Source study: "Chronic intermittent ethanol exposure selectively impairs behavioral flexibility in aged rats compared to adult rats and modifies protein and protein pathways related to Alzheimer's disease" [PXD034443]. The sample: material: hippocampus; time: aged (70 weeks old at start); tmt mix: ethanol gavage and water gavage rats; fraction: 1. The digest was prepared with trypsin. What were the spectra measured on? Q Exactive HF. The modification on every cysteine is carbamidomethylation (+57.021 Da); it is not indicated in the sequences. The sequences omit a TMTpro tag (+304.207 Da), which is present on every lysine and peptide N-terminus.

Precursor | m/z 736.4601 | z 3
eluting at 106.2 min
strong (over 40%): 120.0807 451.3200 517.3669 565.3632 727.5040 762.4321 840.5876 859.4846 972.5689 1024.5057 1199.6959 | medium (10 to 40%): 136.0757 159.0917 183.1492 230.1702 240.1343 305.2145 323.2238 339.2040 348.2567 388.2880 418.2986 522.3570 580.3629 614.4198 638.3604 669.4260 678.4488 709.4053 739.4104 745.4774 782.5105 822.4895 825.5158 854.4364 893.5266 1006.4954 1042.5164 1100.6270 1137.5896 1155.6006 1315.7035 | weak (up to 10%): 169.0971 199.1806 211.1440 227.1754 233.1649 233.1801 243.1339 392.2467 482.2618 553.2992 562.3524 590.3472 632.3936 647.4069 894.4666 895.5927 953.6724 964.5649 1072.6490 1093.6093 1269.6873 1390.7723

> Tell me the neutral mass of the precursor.
2206.358 Da, i.e. (m/z − 1.00728) × 3.

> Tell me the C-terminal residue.
The residue is lysine (K).

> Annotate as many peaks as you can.
451.3200 = y1 | 522.3570 = y2 | 669.4260 = y3 | 782.5105 = y4 | 895.5927 = y5 | 418.2986 = b1 | 647.4069 = b3 | 762.4321 = b4 | 859.4846 = b5 | 972.5689 = b6 | 1100.6270 = b7 | 1199.6959 = b8 | 339.2040 = int(PIQ) | 120.0807 = immonium F | 305.2145 = whole tag

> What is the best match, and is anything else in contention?
LTQDPIQVLLIFAK (0.99)

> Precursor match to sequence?
The mass error is -0.1 ppm, as the calculated m/z is 736.4602.

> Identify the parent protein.
Phosphodiesterase (Pde8b, A0A8I5ZTX5), residues 127 to 140.

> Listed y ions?
y1, y2, y3, y4 and y5.